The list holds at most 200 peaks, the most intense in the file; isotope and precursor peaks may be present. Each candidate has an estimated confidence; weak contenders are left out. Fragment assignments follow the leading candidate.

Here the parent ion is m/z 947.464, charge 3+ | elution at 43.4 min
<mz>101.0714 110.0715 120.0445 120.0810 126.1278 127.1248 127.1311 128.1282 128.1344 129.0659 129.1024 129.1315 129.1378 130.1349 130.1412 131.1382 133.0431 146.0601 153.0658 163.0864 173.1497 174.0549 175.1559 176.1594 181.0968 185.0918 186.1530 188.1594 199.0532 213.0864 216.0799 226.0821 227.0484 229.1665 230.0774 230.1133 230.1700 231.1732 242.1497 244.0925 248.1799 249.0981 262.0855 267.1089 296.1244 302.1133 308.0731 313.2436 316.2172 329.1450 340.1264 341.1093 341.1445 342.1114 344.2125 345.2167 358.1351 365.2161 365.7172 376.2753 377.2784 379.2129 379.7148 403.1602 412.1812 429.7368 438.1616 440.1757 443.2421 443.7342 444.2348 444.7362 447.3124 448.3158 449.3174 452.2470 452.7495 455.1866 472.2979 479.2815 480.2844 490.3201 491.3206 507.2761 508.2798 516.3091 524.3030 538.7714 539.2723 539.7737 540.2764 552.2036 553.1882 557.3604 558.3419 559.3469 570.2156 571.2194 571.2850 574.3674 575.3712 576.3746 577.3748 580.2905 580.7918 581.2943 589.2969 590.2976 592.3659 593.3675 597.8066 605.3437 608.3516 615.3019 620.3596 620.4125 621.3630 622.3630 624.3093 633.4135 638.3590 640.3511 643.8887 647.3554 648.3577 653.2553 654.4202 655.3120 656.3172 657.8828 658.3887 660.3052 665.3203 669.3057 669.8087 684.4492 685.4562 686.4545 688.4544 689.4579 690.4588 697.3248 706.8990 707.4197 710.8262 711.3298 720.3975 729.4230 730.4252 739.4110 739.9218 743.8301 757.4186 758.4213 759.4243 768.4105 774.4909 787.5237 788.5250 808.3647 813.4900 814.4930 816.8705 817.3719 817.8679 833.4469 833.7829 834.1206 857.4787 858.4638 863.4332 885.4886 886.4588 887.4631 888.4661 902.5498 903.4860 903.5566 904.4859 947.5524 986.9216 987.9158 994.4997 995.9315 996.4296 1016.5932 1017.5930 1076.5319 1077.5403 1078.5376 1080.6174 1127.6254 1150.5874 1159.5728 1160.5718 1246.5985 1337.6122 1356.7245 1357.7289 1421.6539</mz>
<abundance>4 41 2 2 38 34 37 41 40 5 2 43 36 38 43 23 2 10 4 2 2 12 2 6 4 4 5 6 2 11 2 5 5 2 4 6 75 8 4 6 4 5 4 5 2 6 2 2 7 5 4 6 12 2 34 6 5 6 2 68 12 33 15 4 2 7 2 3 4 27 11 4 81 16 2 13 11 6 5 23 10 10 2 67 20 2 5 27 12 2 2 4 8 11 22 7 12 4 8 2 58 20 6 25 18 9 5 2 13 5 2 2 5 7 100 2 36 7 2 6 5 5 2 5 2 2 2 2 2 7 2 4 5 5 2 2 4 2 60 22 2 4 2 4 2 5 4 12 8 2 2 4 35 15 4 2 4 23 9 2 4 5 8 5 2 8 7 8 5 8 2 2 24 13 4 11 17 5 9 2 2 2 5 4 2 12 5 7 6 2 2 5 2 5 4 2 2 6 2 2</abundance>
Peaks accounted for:
376.2753 → y1
447.3124 → y2
575.3712 → y3
688.4544 → y4
787.5237 → y5
902.5498 → y6
1016.5932 → y7
1356.7245 → y10
344.2125 → b1
507.2761 → b2
620.3596 → b3
757.4186 → b4
379.2129 → b4++
886.4588 → b5
443.7342 → b5++
1076.5319 → b6
538.7714 → b6++
589.2969 → b7++
1337.6122 → b8
669.3057 → b8++
557.3604 → y3-H2O
558.3419 → y3-NH3
1127.6254 → y8-NH3
739.4110 → b4-H2O
1159.5728 → b7-H2O
580.2905 → b7-H2O++
660.3052 → b8-H2O++
316.2172 → a1
479.2815 → a2
592.3659 → a3
729.4230 → a4
858.4638 → a5
185.0918 → internal PD-CO
213.0864 → internal PD
230.0774 → internal ND
242.1497 → internal IQ
244.0925 → internal DQ
249.0981 → internal HE-H2O
262.0855 → internal TC(cam)
267.1089 → internal HE
308.0731 → internal C(cam)M(ox)
329.1450 → internal NDV
341.1445 → internal PDQ
358.1351 → internal DQN
455.1866 → internal PDQN
570.2156 → internal PDQND
101.0714 → Imm-Q
110.0715 → Imm-H
133.0431 → Imm-C(cam)
230.1700 → cleaved tag
126.1278 → reporter ion
127.1248 → reporter ion
127.1311 → reporter ion
128.1282 → reporter ion
128.1344 → reporter ion
129.1315 → reporter ion
129.1378 → reporter ion
130.1349 → reporter ion
130.1412 → reporter ion
131.1382 → reporter ion
231.1732 → cleaved tag 13C
345.2167 → b1 13C
377.2784 → y1 13C
379.7148 → b4++ 13C
444.2348 → b5++ 13C
444.7362 → b5++ 13C2
448.3158 → y2 13C
449.3174 → y2 13C2
480.2844 → a2 13C
508.2798 → b2 13C
539.2723 → b6++ 13C
539.7737 → b6++ 13C2
540.2764 → b6++ 13C3
559.3469 → y3-NH3 13C
571.2194 → internal PDQND 13C
576.3746 → y3 13C
577.3748 → y3 13C2
580.7918 → b7-H2O++ 13C
581.2943 → b7-H2O++ 13C2
593.3675 → a3 13C
621.3630 → b3 13C
622.3630 → b3 13C2
669.8087 → b8++ 13C
689.4579 → y4 13C
690.4588 → y4 13C2
730.4252 → a4 13C
758.4213 → b4 13C
759.4243 → b4 13C2
788.5250 → y5 13C
887.4631 → b5 13C
888.4661 → b5 13C2
903.5566 → y6 13C
1017.5930 → y7 13C
1077.5403 → b6 13C
1078.5376 → b6 13C2
1160.5718 → b7-H2O 13C
1357.7289 → y10 13C
Putative IDs:
* (tmt)-NYLHEW(kyn)TC(cam)M(ox)PDQNDVIQAK(tmt) - 0.90
Chemical formula: C117[13C]8H192N30[15N]2O39S2
Share of listed intensity explained: 80%
Bond coverage: 16 of 18
Species: Mus musculus
Observed mass: 2839.370 Da
Residues the ladder does not order: P10-Q12

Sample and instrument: Source species: Mus musculus. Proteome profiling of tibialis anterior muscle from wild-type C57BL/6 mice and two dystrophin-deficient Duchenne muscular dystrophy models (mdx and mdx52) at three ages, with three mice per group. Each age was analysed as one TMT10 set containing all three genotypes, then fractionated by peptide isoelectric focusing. Conditions of this sample: strain: C57BL/6 background; material: tibialis anterior muscle; health: mixed: healthy and Duchenne muscular dystrophy models; multiplexed genotypes: wild type, mdx, mdx52 (3 mice each); fraction: IEF fraction 51. Enzymatic digestion was performed using trypsin. MS instrument: Q Exactive | fragmentation: HCD.